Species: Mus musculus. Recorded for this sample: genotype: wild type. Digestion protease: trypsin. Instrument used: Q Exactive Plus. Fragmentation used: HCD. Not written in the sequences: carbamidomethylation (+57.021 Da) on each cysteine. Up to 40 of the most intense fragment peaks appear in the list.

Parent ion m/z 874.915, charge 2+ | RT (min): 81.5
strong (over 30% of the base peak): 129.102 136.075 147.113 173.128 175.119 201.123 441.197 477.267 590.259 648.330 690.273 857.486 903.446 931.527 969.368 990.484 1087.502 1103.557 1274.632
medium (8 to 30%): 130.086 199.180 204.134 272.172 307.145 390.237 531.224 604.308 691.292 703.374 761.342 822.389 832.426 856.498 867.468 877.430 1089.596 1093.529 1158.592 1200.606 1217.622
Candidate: AMGSQGNLSAEVEQATR - high, 99%
Mods: none; Elemental formula: C69H117N23O28S; Matched intensity: 29%; Species: Mus musculus; Measured neutral mass: 1747.815 Da; Specificity: one end was not made by the enzyme; Order not fixed by the main ion series: A1-Q5, E13-T16
Identified fragments: y1+ (175.119) | y5+ (604.308) | y6+ (703.374) | y7+ (832.426) | y8+ (903.446) | y9+ (990.484) | y10+ (1103.557) | y11-NH3+ (1200.606) | y11+ (1217.622) | y12+ (1274.632)